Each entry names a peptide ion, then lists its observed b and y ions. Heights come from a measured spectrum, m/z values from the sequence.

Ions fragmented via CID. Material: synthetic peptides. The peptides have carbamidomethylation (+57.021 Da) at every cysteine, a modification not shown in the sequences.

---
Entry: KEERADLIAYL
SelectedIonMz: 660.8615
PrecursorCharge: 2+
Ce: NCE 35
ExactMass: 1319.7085
peak_list:
- [258.1448, 4, "b2"]
- [295.1652, 118, "y2"]
- [307.6665, 1, "b5++"]
- [365.1799, 7, "b6++"]
- [366.2024, 30, "y3"]
- [387.1874, 4, "b3"]
- [421.7220, 16, "b7++"]
- [478.2640, 93, "b8++"]
- [513.7825, 345, "b9++"]
- [532.2928, 6, "y9++"]
- [543.2885, 26, "b4"]
- [592.3705, 25, "y5"]
- [595.3142, 999, "b10++"]
- [596.8140, 37, "y10++"]
- [614.3256, 26, "b5"]
- [707.3974, 2, "y6"]
- [729.3526, 82, "b6"]
- [778.4345, 7, "y7"]
- [842.4366, 54, "b7"]
- [934.5356, 13, "y8"]
- [955.5208, 229, "b8"]
- [1026.5579, 266, "b9"]
- [1063.5782, 35, "y9"]
- [1189.6212, 15, "b10"]
- [1192.6208, 52, "y10"]

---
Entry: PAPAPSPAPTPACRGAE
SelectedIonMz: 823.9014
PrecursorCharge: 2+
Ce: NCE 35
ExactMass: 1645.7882
peak_list:
- [266.1499, 13, "b3"]
- [276.1190, 1, "y3"]
- [337.1870, 45, "b4"]
- [431.1978, 1, "y8++"]
- [432.2201, 5, "y4"]
- [434.2398, 5, "b5"]
- [479.7242, 14, "y9++"]
- [515.2427, 1, "y10++"]
- [521.2719, 35, "b6"]
- [563.7691, 74, "y11++"]
- [592.2508, 13, "y5"]
- [607.2852, 7, "y12++"]
- [618.3246, 1, "b7"]
- [655.8115, 327, "y13++"]
- [663.2879, 1, "y6"]
- [686.3455, 8, "b14++"]
- [689.3617, 32, "b8"]
- [691.3301, 32, "y14++"]
- [739.8564, 999, "y15++"]
- [750.3748, 34, "b16++"]
- [760.3406, 68, "y7"]
- [775.3750, 78, "y16++"]
- [786.4145, 2, "b9"]
- [861.3883, 5, "y8"]
- [887.4622, 22, "b10"]
- [958.4411, 122, "y9"]
- [1029.4781, 13, "y10"]
- [1055.5520, 6, "b12"]
- [1126.5310, 155, "y11"]
- [1213.5630, 20, "y12"]
- [1215.5826, 4, "b13"]
- [1310.6157, 253, "y13"]
- [1371.6838, 1, "b14"]
- [1381.6528, 15, "y14"]
- [1428.7052, 1, "b15"]
- [1478.7057, 20, "y15"]

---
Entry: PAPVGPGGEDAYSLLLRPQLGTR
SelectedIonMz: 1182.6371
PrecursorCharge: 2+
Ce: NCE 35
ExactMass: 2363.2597
peak_list:
- [333.1881, 2, "y3"]
- [365.2183, 13, "b4"]
- [422.2398, 25, "b5"]
- [446.2722, 19, "y4"]
- [519.2925, 6, "b6"]
- [574.3307, 10, "y5"]
- [576.3140, 28, "b7"]
- [627.3881, 13, "y11++"]
- [633.3355, 22, "b8"]
- [671.3835, 446, "y6"]
- [708.9197, 5, "y12++"]
- [744.4383, 547, "y13++"]
- [762.3781, 118, "b9"]
- [801.9517, 157, "y14++"]
- [827.4846, 36, "y7"]
- [847.4490, 16, "b17++"]
- [866.4730, 36, "y15++"]
- [877.4050, 362, "b10"]
- [894.9838, 61, "y16++"]
- [923.4945, 207, "y17++"]
- [940.5687, 47, "y8"]
- [948.4421, 41, "b11"]
- [972.0209, 207, "y18++"]
- [1000.5316, 260, "y19++"]
- [1016.5468, 63, "b20++"]
- [1045.0575, 60, "b21++"]
- [1050.0658, 86, "y20++"]
- [1053.6527, 85, "y9"]
- [1095.5813, 91, "b22++"]
- [1098.5922, 751, "y21++"]
- [1111.5055, 59, "b12"]
- [1134.1107, 145, "y22++"]
- [1166.7368, 69, "y10"]
- [1253.7688, 40, "y11"]
- [1311.6216, 22, "b14"]
- [1416.8322, 50, "y12"]
- [1424.7056, 16, "b15"]
- [1487.8693, 999, "y13"]
- [1537.7897, 33, "b16"]
- [1602.8962, 72, "y14"]
- [1693.8907, 165, "b17"]
- [1788.9603, 15, "y16"]
- [1790.9436, 8, "b18"]
- [1845.9817, 5, "y17"]
- [1919.0022, 22, "b19"]
- [1943.0345, 20, "y18"]
- [2000.0559, 8, "y19"]